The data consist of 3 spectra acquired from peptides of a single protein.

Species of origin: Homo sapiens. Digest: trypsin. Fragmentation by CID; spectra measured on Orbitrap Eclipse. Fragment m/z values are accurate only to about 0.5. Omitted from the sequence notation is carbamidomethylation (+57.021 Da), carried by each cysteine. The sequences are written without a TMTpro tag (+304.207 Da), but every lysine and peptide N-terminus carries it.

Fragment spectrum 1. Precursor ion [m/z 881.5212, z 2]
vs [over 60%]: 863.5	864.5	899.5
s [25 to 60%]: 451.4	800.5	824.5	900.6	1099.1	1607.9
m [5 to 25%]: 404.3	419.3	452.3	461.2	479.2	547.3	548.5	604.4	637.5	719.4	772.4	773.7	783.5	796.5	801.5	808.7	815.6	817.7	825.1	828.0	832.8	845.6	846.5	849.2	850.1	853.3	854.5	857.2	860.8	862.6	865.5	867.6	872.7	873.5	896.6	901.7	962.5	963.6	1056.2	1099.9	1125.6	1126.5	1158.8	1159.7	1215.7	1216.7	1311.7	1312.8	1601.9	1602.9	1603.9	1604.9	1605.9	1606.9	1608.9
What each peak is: 451.4 = y1 +K, 637.5 = y3 +SV, 863.5 = y5 +PE, 962.5 = y6 +V, 1158.8 = y8 +PV, 1215.7 = y9 +G, 419.3 = b1 +N, 547.3 = b2 +Q, 604.4 = b3 +G, 800.5 = b5 +PV, 899.5 = b6 +V, 1125.6 = b8 +PE, 1311.7 = b10 +SV, 783.5 = b5-NH3, 772.4 = a5, 872.7 = prec-H2O^2, 452.3 = y1 M+1, 801.5 = b5 M+1, 864.5 = y5 M+1, 900.6 = b6 M+1, 963.6 = y6 M+1, 1126.5 = b8 M+1, 1216.7 = y9 M+1
Plausible peptides:
  NQGPVVPESVK | very strong

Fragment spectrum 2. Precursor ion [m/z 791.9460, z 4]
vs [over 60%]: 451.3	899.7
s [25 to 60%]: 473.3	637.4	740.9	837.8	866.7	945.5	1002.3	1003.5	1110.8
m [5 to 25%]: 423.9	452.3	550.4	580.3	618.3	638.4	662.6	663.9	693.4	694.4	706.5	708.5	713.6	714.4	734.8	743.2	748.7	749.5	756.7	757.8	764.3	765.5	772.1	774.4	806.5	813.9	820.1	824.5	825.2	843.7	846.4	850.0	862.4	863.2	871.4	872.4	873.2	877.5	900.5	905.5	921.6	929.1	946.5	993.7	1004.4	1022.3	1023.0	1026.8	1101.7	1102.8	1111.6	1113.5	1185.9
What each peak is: 451.3 = y1 +K, 550.4 = y2 +V, 637.4 = y3 +S, 708.5 = y4 +A, 1026.8 = y14^2, 1110.8 = y16^2 +PA, 740.9 = y16^3, 618.3 = b3 +NQA, 846.4 = b5 +PM, 945.5 = b6 +V, 473.3 = b6^2, 1113.5 = b8 +PA, 993.7 = b13^2, 1022.3 = b14^2 +G, 1185.9 = b17^2 +PMV, 877.5 = y6-NH3, 1101.7 = y16-H2O^2, 452.3 = y1 M+1, 638.4 = y3 M+1, 946.5 = b6 M+1
Plausible peptides:
  NQAPMVPAPVKDEGPMVSASVK | very strong

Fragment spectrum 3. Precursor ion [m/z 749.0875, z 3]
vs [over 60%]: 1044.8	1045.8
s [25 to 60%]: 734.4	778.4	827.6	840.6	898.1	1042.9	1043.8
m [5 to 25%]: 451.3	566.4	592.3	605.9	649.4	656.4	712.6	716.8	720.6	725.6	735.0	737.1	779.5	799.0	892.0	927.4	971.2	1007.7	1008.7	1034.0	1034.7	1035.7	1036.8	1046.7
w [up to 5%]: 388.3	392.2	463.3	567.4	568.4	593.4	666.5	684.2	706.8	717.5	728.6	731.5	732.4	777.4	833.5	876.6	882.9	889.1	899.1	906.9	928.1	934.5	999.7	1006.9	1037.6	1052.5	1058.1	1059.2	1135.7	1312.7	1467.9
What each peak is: 451.3 = y1 +K, 566.4 = y2 +D, 778.4 = y4 +PD, 605.9 = y5^2 +K, 656.4 = y6^2 +T, 706.8 = y7^2 +T, 799.0 = y9^2 +PS, 827.6 = y10^2 +G, 892.0 = y11^2 +E, 927.4 = y12^2 +A, 392.2 = b1 +S, 463.3 = b2 +A, 592.3 = b3 +E, 649.4 = b4 +G, 833.5 = b6 +PS, 934.5 = b7 +T, 1035.7 = b8 +T, 1467.9 = b9 +K, 734.4 = b9^2, 840.6 = b11^2 +PD, 898.1 = b12^2 +D, 725.6 = b9-H2O^2, 567.4 = y2 M+1, 593.4 = b3 M+1, 779.5 = y4 M+1
Plausible peptides:
  SAEGPSTTKPDDK | very strong

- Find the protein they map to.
  Microtubule-associated protein 6 (MAP6, Q96JE9).

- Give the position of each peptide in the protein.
  SAEGPSTTKPDDK (412-424), NQAPMVPAPVKDEGPMVSASVK (572-593), NQGPVVPESVK (704-714).

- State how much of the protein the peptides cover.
  Covered: 46 of 813 residues = 6%.